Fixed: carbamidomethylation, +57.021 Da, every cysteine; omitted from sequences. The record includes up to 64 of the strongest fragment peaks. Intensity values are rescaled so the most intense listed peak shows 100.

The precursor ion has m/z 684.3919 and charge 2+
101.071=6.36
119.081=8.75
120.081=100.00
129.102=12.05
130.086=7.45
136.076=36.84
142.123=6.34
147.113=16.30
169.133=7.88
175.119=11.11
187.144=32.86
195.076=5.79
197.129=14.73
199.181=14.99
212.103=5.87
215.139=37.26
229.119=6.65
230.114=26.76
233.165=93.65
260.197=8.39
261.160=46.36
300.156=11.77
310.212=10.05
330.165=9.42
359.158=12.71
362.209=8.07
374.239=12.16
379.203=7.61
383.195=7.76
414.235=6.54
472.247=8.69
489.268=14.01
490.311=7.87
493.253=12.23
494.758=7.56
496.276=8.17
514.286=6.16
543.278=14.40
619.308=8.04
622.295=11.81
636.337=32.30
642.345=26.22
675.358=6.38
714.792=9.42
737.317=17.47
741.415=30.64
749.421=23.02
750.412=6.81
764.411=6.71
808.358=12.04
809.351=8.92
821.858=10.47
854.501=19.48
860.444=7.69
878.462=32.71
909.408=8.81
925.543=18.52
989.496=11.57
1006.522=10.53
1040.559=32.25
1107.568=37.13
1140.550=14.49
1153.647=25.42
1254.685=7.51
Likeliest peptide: LTLDALVVEN[Ammonia-loss]GLK (prob. 70%)
Measured neutral mass: 1366.769 Da
Labelled peaks: y1-H2O+ = 129.102 | y1-NH3+ = 130.086 | y1+ = 147.113 | a2+ = 187.144 | b2-H2O+ = 197.129 | b2+ = 215.139 | y2+ = 260.197 | internal LDA = 300.156 | b3-H2O+ = 310.212 | internal TLD = 330.165 | y7-H2O++ = 362.209 | y4+ = 414.235 | b5-H2O+ = 496.276 | b5+ = 514.286 | y5+ = 543.278 | y6+ = 642.345 | y7+ = 741.415 | y8+ = 854.501 | y9+ = 925.543 | y10+ = 1040.559 | y11+ = 1153.647 | y12+ = 1254.685

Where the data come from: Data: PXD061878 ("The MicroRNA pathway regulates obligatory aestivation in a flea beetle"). In terms of species, the sample is from Psylliodes chrysocephalus. Recorded for this sample: material: whole body, adult females (pool of 4). Cleavage enzyme: trypsin. Setup: Q Exactive, HCD.